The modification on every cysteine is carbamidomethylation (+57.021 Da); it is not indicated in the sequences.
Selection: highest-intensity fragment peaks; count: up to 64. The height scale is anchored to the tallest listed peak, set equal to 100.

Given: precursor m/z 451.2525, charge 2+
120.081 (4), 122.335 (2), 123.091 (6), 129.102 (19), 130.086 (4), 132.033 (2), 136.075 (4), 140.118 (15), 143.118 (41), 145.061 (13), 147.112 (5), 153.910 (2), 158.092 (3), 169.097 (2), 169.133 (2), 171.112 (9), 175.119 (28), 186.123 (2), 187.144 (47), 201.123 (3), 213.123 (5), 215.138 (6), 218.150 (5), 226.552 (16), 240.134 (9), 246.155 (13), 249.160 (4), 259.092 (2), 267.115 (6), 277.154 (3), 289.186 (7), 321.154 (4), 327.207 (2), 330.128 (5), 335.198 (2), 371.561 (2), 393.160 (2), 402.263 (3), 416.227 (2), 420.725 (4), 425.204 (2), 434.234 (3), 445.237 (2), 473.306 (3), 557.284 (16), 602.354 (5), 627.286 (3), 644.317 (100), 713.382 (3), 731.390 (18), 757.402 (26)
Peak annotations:
  143.12 a2
  129.10 y1-H2O
  731.39 y7
  171.11 b2
  289.19 y3
  330.13 int. EEA
  602.35 y6
  147.11 y1
  218.15 y2
  130.09 y1-NH3
  713.38 y7-H2O
  201.12 y2-NH3
  473.31 y5
Peptide candidates:
* AVEEALAAK | 0.99
Mods: none | Monoisotopic mass: 900.4916 Da | Precursor mass error: -1.3 ppm | Intensity explained: 26% | Bonds covered: 6 of 8 | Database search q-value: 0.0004 | Measured neutral mass: 900.490 Da | Order not shown by the fragments: A1-V2, A5-L6

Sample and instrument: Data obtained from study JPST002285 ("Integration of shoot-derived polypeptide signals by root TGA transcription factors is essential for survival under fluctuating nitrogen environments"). Material from Arabidopsis thaliana was analysed. The study asks how root TGA1 and TGA4 transcription factors integrate shoot-derived nitrogen deficiency signals (CEPD1, CEPD2, CEPDL2) and sufficiency signals (GrxS1-S8) to regulate high-affinity nitrate uptake in Arabidopsis. The digesting enzyme was trypsin. The fragmentation method was HCD, and the measurements were made on Orbitrap Exploris 480.